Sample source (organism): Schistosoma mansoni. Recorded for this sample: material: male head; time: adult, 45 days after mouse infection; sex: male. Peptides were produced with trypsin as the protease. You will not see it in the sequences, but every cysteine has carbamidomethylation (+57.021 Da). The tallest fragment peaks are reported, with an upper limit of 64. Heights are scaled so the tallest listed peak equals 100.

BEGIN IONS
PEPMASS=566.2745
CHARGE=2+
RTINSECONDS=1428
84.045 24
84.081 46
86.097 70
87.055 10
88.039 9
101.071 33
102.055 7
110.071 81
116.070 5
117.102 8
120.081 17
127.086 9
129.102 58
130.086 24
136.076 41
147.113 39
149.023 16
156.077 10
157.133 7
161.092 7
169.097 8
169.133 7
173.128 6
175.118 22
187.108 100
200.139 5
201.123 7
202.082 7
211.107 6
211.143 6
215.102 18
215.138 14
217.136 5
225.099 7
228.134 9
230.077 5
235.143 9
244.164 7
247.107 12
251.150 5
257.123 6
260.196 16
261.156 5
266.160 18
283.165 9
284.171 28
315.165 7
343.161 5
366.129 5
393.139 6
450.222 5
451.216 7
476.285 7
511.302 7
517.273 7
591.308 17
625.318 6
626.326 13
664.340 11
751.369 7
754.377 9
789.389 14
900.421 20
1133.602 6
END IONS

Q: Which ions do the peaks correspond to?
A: 147.11 y1, 284.17 y2, 511.30 y4, 626.33 y5, 789.39 y6, 215.10 b2, 343.16 b3, 129.10 y1-H2O, 130.09 y1-NH3, 266.16 y2-H2O, 900.42 y7-NH3, 450.22 y7-H2O 2+, 88.04 a1, 187.11 a2, 315.17 a3, 200.14 int(VQ-CO), 202.08 int(DN-CO), 228.13 int(VQ), 230.08 int(DN), 251.15 int(IH), 393.14 int(YDN), 84.05 imm. Q-NH3, 84.08 imm. K-NH3, 86.10 imm. L/I, 87.06 imm. N, 101.07 imm. Q, 110.07 imm. H, 136.08 imm. Y

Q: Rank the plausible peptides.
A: DVQYDNIHK
How sure: 0.99

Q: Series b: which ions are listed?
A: b2 and b3.